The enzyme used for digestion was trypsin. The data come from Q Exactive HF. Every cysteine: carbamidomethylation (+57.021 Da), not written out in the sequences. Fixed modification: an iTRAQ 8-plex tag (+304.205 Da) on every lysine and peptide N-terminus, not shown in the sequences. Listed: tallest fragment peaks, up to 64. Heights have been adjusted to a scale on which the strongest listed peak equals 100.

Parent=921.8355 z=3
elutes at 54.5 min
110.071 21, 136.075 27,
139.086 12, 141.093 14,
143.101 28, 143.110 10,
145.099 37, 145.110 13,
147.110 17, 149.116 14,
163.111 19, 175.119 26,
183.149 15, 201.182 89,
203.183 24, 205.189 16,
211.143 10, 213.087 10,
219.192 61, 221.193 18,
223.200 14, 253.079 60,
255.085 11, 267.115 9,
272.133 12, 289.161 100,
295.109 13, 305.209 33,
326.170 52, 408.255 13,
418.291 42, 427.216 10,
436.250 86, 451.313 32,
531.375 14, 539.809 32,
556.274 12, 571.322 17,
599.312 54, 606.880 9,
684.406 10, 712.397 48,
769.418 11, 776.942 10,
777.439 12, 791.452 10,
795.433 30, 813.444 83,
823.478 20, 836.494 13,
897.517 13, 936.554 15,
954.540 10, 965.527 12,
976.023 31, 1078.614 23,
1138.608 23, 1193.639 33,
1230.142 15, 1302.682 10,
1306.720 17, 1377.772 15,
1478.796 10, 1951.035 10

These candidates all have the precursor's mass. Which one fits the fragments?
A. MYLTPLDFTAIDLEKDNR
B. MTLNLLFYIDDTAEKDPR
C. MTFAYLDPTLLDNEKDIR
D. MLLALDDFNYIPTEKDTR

MYLTPLDFTAIDLEKDNR, labeled A. Match counts for b and y ions: 16 for A, 2 for B, 6 for C and 3 for D.

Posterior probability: 0.99
What each peak is: 175.119: y1 | 289.161: y2 | 836.494: y4 | 965.527: y5 | 1078.614: y6 | 539.809: y6++ | 1193.639: y7 | 1306.720: y8 | 1478.796: y10 | 1951.035: y14 | 976.023: y14++ | 436.250: b1 | 599.312: b2 | 712.397: b3 | 813.444: b4 | 1138.608: b7 | 272.133: y2-NH3 | 795.433: b4-H2O | 408.255: a1 | 571.322: a2 | 684.406: a3 | 183.149: int. PL-CO | 211.143: int. PL | 326.170: int. PLD | 427.216: int. TPLD | 136.075: imm(Y) | 305.209: tag ion